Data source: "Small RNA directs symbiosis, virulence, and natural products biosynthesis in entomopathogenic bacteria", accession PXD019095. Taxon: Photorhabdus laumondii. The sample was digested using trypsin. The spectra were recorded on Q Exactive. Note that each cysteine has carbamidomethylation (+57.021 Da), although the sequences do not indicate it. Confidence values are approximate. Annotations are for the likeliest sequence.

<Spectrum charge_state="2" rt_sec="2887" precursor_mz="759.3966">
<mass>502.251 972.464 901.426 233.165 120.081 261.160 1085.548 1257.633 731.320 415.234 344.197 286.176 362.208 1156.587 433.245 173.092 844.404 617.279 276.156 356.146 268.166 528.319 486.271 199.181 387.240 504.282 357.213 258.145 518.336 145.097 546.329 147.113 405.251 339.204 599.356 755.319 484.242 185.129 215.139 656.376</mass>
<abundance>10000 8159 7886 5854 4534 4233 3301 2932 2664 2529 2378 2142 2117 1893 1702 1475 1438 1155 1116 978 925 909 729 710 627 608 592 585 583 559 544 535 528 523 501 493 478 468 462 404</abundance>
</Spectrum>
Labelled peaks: {"147.113": "y1 +K", "276.156": "y2 +E", "502.251": "y4 +PE", "617.279": "y5 +D", "731.320": "y6 +N", "844.404": "y7 +I", "901.426": "y8 +G", "972.464": "y9 +A", "1085.548": "y10 +L", "1156.587": "y11 +A", "1257.633": "y12 +T", "261.160": "b2 +FL", "362.208": "b3 +T", "433.245": "b4 +A", "546.329": "b5 +L", "258.145": "y2-H2O", "484.242": "y4-H2O", "344.197": "b3-H2O", "415.234": "b4-H2O", "528.319": "b5-H2O", "599.356": "b6-H2O", "656.376": "b7-H2O", "233.165": "a2", "405.251": "a4", "518.336": "a5", "145.097": "internal TA-CO", "173.092": "internal TA", "185.129": "internal AL", "215.139": "internal LT", "268.166": "internal LTA-H2O", "286.176": "internal LTA", "356.146": "internal PEE", "357.213": "internal TALA", "120.081": "Imm-F"}
Proposed sequence: FLTALAGINDPEEK
Reliability: confident, 99%
Theoretical neutral mass: 1516.7773 Da | Precursor mass error: +0.9 ppm | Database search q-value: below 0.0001 | Protein match: GMP synthase [glutamine-hydrolyzing] (guaA, Q7N3K4) | Observed mass: 1516.779 Da